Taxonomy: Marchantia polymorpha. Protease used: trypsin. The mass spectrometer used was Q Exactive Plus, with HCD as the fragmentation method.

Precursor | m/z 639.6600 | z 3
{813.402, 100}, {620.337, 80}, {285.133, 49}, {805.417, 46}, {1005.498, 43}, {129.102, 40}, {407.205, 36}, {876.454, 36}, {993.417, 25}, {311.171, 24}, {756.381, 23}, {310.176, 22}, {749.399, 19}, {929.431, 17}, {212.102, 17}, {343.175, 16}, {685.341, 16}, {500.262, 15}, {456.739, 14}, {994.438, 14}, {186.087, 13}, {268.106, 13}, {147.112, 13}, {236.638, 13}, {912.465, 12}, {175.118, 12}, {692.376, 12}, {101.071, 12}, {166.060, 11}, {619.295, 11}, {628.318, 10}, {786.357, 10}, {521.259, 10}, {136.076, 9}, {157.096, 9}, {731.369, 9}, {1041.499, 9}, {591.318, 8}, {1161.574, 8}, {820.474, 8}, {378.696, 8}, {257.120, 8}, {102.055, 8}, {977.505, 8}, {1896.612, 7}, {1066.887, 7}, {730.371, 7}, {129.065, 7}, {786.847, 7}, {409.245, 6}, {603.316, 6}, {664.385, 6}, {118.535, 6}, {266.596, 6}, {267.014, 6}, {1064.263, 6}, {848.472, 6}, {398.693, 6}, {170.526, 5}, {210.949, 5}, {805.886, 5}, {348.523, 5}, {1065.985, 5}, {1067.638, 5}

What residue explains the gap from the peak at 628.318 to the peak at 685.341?
gap=57.023; residue=glycine (G); residue mass=57.021

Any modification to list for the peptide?
Yes, the peptide is modified: oxidation on M2.

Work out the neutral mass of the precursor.
Neutral mass = 3 × (m/z − 1.00728) = 1915.958 Da.

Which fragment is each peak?
147.112 [y1 +K]; 310.176 [y2 +Y]; 409.245 [y3 +V]; 620.337 [y5 +PN]; 805.417 [y7 +GQ]; 876.454 [y8 +A]; 1005.498 [y9 +E]; 1161.574 [y11 +GV]; 500.262 [b4]; 628.318 [b5 +Q]; 685.341 [b6 +G]; 343.175 [b6²⁺]; 756.381 [b7 +A]; 378.696 [b7²⁺]; 813.402 [b8 +G]; 407.205 [b8²⁺]; 912.465 [b9 +V]; 456.739 [b9²⁺]; 1041.499 [b10 +E]; 521.259 [b10²⁺]; 129.102 [y1-H2O]; 603.316 [y5-NH3]; 731.369 [y6-NH3]; 692.376 [b7-CH4SO]; 749.399 [b8-CH4SO]; 398.693 [b8-NH3²⁺]; 848.472 [b9-CH4SO]; 129.065 [internal GA]; 157.096 [internal GV]; 186.087 [internal QG]; 212.102 [internal PN]; 311.171 [internal PNV]; 101.071 [immonium Q]; 102.055 [immonium E]; 136.076 [immonium Y]

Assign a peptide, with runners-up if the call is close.
RM[Oxidation]PVQGAGVEAGQPNVYK, confident, 99%

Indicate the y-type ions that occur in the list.
y1, y2, y3, y5, y7, y8, y9 and y11.

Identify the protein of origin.
Uncharacterized protein (AXG93_1864s1440, A0A176WRV2), residues 508 to 525 (other genes whose proteins hold it: 1).

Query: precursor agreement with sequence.
A theoretical m/z of 639.6598 puts the error at +0.4 ppm.

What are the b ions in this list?
b4, b5, b6, b7, b8, b9 and b10.